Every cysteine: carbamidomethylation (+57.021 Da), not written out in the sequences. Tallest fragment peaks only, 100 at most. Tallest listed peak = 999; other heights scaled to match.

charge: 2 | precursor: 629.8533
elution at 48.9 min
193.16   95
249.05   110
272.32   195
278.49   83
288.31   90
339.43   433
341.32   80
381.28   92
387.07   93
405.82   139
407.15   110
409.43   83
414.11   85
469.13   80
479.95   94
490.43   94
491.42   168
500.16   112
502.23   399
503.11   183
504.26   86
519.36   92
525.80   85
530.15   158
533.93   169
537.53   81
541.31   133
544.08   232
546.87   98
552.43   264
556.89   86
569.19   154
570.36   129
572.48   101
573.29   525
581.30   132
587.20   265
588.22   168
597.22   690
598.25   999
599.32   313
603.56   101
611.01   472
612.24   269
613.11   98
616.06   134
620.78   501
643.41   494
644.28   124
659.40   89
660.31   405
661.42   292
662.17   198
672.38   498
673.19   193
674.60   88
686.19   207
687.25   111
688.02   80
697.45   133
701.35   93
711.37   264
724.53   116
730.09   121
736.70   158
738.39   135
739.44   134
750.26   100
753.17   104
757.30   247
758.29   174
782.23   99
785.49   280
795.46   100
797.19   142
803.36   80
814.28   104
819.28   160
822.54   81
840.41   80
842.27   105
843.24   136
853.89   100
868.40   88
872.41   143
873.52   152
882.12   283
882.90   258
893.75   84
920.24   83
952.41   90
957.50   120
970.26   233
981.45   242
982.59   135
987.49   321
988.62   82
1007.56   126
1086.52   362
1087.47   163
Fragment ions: 502.23 = y4, 573.29 = y5 +A, 672.38 = y6 +V, 785.49 = y7 +L, 872.41 = y8 +S, 987.49 = y9 +D, 1086.52 = y10 +V, 387.07 = b4, 587.20 = b6 +SL, 757.30 = b8 +VA, 620.78 = precursor-H2O++, 503.11 = y4 M+1, 673.19 = y6 M+1, 988.62 = y9 M+1, 1087.47 = y10 M+1
Proposed peptide: TAVDSLVAYSVK[+6.0201], probability 99%
Mods: a heavy SILAC label on K12
Elemental formula: C50[13C]6H93N13O19
Monoisotopic mass: 1257.6912 Da
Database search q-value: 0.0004
Protein match: Cytoskeleton-associated protein 4 (Ckap4, Q8BMK4)
Position in protein: 528-539
Residues the ladder does not order: T1-A2, Y9-K12

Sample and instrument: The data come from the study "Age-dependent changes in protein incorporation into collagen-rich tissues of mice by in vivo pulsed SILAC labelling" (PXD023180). The biological source of the sample is Mus musculus. The sample: treatment: pulsed SILAC heavy lysine diet. The protease here was trypsin. Precursors were fragmented using CID. Fragment masses are of low resolution, good to about 0.5 m/z.